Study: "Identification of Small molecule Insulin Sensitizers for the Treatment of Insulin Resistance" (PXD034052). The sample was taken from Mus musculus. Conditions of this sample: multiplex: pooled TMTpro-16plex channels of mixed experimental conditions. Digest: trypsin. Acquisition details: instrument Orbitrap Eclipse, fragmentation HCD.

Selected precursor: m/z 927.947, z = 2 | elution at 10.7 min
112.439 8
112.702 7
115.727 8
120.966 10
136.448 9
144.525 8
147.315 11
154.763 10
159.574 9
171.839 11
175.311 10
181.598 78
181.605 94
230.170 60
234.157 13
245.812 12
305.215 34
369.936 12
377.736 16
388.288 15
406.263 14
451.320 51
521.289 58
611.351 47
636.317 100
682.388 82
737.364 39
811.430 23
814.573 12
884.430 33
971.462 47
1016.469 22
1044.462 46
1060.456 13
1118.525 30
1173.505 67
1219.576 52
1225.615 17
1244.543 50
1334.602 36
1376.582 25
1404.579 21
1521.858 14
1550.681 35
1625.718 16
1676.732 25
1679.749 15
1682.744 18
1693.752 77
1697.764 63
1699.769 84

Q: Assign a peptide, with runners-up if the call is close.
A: [+304.2071]-TDDTFC[+57.0215]EAC[+57.0215]K[+304.2071]
How sure: high

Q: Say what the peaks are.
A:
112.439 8 none
112.702 7 none
115.727 8 none
120.966 10 none
136.448 9 none
144.525 8 none
147.315 11 none
154.763 10 none
159.574 9 none
171.839 11 none
175.311 10 none
181.598 78 none
181.605 94 none
230.170 60 none
234.157 13 none
245.812 12 none
305.215 34 cleaved tag
369.936 12 none
377.736 16 none
388.288 15 none
406.263 14 b1+
451.320 51 y1+
521.289 58 b2+
611.351 47 y2+
636.317 100 b3+
682.388 82 y3+
737.364 39 b4+
811.430 23 y4+
814.573 12 none
884.430 33 b5+
971.462 47 y5+
1016.469 22 a6+
1044.462 46 b6+
1060.456 13 none
1118.525 30 y6+
1173.505 67 b7+
1219.576 52 y7+
1225.615 17 none
1244.543 50 b8+
1334.602 36 y8+
1376.582 25 a9+
1404.579 21 b9+
1521.858 14 none
1550.681 35 none
1625.718 16 none
1676.732 25 none
1679.749 15 none
1682.744 18 none
1693.752 77 none
1697.764 63 none
1699.769 84 none

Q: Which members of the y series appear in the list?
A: y1, y2, y3, y4, y5, y6, y7 and y8.

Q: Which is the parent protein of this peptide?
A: Ras-related protein Rab-12 (Rab12, P35283), residues 62 to 71.

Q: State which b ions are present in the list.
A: b1, b2, b3, b4, b5, b6, b7, b8 and b9.

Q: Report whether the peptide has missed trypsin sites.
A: The peptide contains none.